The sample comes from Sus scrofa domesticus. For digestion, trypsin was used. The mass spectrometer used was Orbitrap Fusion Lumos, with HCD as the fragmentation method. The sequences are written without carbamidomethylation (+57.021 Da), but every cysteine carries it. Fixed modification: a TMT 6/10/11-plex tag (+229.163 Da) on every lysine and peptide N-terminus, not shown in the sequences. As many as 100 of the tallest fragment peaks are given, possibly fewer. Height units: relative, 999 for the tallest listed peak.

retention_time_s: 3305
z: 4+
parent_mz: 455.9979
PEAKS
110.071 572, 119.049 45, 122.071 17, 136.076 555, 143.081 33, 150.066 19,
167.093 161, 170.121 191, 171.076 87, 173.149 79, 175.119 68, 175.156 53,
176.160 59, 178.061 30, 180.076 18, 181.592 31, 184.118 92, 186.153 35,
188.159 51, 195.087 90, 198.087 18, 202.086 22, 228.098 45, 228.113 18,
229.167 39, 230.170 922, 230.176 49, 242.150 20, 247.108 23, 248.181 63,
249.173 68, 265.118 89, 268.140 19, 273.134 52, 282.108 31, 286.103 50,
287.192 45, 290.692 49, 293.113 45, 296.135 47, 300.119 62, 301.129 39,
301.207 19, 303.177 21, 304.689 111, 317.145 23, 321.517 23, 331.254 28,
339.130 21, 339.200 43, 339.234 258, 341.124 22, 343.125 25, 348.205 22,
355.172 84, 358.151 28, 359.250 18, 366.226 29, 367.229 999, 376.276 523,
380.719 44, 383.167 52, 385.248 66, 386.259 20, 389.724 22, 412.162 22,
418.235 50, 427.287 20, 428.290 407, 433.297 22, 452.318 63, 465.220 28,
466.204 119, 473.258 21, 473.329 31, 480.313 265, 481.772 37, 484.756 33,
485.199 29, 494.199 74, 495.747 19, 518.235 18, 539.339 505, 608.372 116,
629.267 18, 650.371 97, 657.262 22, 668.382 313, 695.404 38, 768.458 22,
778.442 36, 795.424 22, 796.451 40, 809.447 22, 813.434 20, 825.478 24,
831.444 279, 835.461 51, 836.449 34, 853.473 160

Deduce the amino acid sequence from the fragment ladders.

Neutral precursor mass: 1819.962 Da, from m/z 455.9979 at charge 4+.

y ladder, starting at 19.018 for water plus a proton, read from the C-terminus:
y1 376.276: +357.258 = K(+229.16)
y2 539.339: +163.063 = Y
y3 668.382: +129.043 = E
y4 831.444: +163.062 = Y
Delta mass, final y ion to intact peptide (MH+): 989.53 = an open gap

b series, reading in from the N-terminus, initial value a proton (1.007):
b1 367.229: +366.222 = H with the terminal +229.16
b2 480.313: +113.084 = L/I
b3 608.372: +128.059 = Q
b4 695.404: +87.032 = S
b5 796.451: +101.047 = T
b6 853.473: +57.022 = G

Between the cleavages of b 853.473 and y 831.444, by the precursor mass: 137.06 = H

Answer: the peptide is HIQSTGHYEYK, with calculated mass 1819.962 Da. Note that the steps do not separate L from I.

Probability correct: 99%
Annotated peaks:
m/z 110.071: imm(H)
m/z 136.076: imm(Y)
m/z 167.093: int GH-CO
m/z 184.118: b(1)(2+)
m/z 195.087: int GH
m/z 230.170: whole tag
m/z 242.150: int IQ
m/z 265.118: int YE-CO
m/z 273.134: int HY-CO
m/z 293.113: int YE
m/z 296.135: int TGH
m/z 301.129: int HY
m/z 304.689: b(3)(2+)
m/z 317.145: int QST
m/z 339.200: b(4)-H2O(2+)
m/z 339.234: a(1)
m/z 348.205: b(4)(2+)
m/z 358.151: int GHY
m/z 359.250: y(1)-NH3
m/z 367.229: b(1)
m/z 376.276: y(1)
m/z 383.167: int STGH
m/z 389.724: b(5)-H2O(2+)
m/z 418.235: b(6)-H2O(2+)
m/z 452.318: a(2)
m/z 480.313: b(2)
m/z 484.756: y(5)(2+)
m/z 539.339: y(2)
m/z 608.372: b(3)
m/z 650.371: y(3)-H2O
m/z 668.382: y(3)
m/z 695.404: b(4)
m/z 768.458: a(5)
m/z 778.442: b(5)-H2O
m/z 796.451: b(5)
m/z 813.434: y(4)-H2O
m/z 825.478: a(6)
m/z 831.444: y(4)
m/z 835.461: b(6)-H2O
m/z 836.449: b(6)-NH3
m/z 853.473: b(6)